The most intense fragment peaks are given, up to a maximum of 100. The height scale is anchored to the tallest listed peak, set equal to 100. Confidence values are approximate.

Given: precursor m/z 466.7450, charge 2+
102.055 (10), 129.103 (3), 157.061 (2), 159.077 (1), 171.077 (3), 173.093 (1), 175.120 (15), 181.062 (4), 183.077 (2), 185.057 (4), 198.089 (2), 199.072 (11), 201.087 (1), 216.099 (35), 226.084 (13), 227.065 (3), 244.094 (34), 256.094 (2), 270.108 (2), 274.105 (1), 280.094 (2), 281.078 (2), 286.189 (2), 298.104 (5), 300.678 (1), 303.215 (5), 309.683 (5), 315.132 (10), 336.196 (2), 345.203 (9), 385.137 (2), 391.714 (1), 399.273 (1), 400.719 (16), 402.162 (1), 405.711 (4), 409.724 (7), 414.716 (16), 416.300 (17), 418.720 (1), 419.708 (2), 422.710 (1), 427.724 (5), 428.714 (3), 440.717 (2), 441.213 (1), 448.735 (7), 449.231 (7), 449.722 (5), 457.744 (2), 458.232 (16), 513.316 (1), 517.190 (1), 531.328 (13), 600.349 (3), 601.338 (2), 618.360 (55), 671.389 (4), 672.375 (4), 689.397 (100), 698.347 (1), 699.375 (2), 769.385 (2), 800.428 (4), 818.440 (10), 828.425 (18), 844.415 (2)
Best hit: NEASDIRK
Match probability: 99%
Also possible: none
Molecular formula: C37H65N13O15; Theoretical neutral mass: 931.4723 Da; Matched intensity: 76%; Backbone bonds with an ion: 6 of 7; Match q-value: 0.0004; Protein match: Iron-sulfur cluster carrier protein (SAMN02745219_03435, A0A1M6MHC4); Location: 31-38; Cleavage: one end was not made by the enzyme; Stretches of unproven order: R7-K8
Identified fragments: 303.215 [y2], 416.300 [y3], 531.328 [y4], 618.360 [y5], 309.683 [y5²⁺], 689.397 [y6], 345.203 [y6²⁺], 818.440 [y7], 409.724 [y7²⁺], 244.094 [b2], 315.132 [b3], 402.162 [b4], 517.190 [b5], 129.103 [y1-H2O], 286.189 [y2-NH3], 399.273 [y3-NH3], 513.316 [y4-H2O], 600.349 [y5-H2O], 601.338 [y5-NH3], 300.678 [y5-H2O²⁺], 671.389 [y6-H2O], 672.375 [y6-NH3], 336.196 [y6-H2O²⁺], 800.428 [y7-H2O], 400.719 [y7-H2O²⁺], 226.084 [b2-H2O], 227.065 [b2-NH3], 298.104 [b3-NH3], 385.137 [b4-NH3], 216.099 [a2], 457.744 [prec-H2O²⁺], 458.232 [prec-NH3²⁺], 159.077 [internal AS], 173.093 [internal EA-CO], 183.077 [internal EA-H2O], 201.087 [internal EA], 256.094 [internal ASD-H2O], 274.105 [internal ASD], 102.055 [imm(E)]

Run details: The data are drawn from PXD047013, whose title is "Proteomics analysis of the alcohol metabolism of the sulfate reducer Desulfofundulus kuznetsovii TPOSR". Derived from Desulfofundulus sp. TPOSR. The protease here was trypsin. Fragmentation by HCD; spectra measured on Orbitrap Exploris 480.